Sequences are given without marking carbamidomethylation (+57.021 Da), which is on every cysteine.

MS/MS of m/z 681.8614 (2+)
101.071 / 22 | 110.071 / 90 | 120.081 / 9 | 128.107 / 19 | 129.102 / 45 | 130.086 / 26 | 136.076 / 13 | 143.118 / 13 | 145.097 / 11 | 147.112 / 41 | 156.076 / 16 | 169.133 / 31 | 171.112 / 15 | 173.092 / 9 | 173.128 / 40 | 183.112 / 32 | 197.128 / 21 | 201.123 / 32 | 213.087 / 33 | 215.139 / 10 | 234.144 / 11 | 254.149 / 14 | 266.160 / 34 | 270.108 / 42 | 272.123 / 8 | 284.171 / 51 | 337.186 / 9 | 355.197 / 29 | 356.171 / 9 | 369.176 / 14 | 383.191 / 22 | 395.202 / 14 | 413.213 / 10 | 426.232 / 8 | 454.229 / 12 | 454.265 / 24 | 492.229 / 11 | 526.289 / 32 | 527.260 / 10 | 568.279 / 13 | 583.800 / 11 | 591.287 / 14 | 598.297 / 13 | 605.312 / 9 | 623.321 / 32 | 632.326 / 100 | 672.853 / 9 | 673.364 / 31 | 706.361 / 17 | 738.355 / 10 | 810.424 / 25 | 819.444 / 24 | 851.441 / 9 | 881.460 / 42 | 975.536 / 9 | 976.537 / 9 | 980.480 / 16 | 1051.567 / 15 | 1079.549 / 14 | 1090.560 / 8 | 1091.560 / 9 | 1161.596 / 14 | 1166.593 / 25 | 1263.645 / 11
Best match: VPDGIAHFLEHK (0.99)
PTMs: none
Calculated monoisotopic mass: 1361.7092 Da
Mass error: -0.7 ppm
Explained intensity: 64%
Cleavages seen: 10 of 11
Measured neutral mass: 1361.708 Da
Residues whose order the peaks leave open: F8-L9
Peak assignments:
632.326	y11^2+
110.071	imm H
284.171	y2
129.102	y1-18
270.108	int(PDG)
881.460	y7
147.112	y1
266.160	y2-18
213.087	int(PD)
623.321	y11-18^2+
673.364	y5
169.133	a2
130.086	y1-17
810.424	y6
1166.593	y10
383.191	int(PDGI)
197.128	b2
171.112	int(GI)
1051.567	y9
1079.549	b10
591.287	int(PDGIAH)
369.176	b4
395.202	y3-18
143.118	int(GI-28)
454.229	int(PDGIA)
583.800	y10^2+
1263.645	y11
413.213	y3
527.260	int(HFLE)
976.537	y8-18
672.853	precursor-18^2+
356.171	int(AHF)
120.081	imm F

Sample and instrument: Recorded for this sample: organism: SEM1b microbial consortium (Ruminiclostridium thermocellum, Coprothermobacter proteolyticus, Methanothermobacter thermautotrophicus and others); material: cells from culture; medium: spruce cellulose medium; time: 18 h. Digestion of the proteins employed trypsin. Mass spectrometer Q Exactive, fragmentation HCD.